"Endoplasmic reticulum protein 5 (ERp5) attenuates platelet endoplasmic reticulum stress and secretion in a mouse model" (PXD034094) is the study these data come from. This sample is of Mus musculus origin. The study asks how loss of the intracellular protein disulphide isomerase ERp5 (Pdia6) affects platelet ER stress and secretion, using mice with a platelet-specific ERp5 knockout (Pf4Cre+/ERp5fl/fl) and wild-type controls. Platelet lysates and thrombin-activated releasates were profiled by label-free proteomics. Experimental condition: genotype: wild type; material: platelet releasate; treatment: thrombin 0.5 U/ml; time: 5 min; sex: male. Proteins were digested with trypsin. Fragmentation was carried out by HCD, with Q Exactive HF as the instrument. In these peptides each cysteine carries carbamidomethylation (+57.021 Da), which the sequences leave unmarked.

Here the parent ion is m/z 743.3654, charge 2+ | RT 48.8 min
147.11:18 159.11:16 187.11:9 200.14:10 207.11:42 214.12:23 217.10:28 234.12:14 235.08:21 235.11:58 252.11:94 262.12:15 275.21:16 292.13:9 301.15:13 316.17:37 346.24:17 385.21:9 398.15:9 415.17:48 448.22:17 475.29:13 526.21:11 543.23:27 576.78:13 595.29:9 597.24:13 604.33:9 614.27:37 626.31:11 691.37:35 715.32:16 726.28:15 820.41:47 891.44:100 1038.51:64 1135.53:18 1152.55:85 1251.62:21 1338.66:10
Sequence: FSVNFAESEEAKK, 0.99
Molecular formula: C66H100N16O23
Monoisotopic mass: 1484.7147 Da
Matched intensity: 70%
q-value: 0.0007
Fragment ions: [(147.11, "y1+ +K"), (275.21, "y2+ +K"), (346.24, "y3+ +A"), (475.29, "y4+ +E"), (604.33, "y5+ +E"), (691.37, "y6+ +S"), (820.41, "y7+ +E"), (891.44, "y8+ +A"), (1038.51, "y9+ +F"), (1152.55, "y10+ +N"), (576.78, "y10++"), (1251.62, "y11+ +V"), (626.31, "y11++"), (1338.66, "y12+ +S"), (235.11, "b2+ +FS"), (448.22, "b4+ +VN"), (595.29, "b5+ +F"), (1135.53, "y10-NH3+"), (217.10, "b2-H2O+"), (316.17, "b3-H2O+"), (207.11, "a2+"), (159.11, "SV-CO internal"), (187.11, "SV internal"), (200.14, "AK internal"), (214.12, "VN internal"), (234.12, "NF-CO internal"), (262.12, "NF internal")]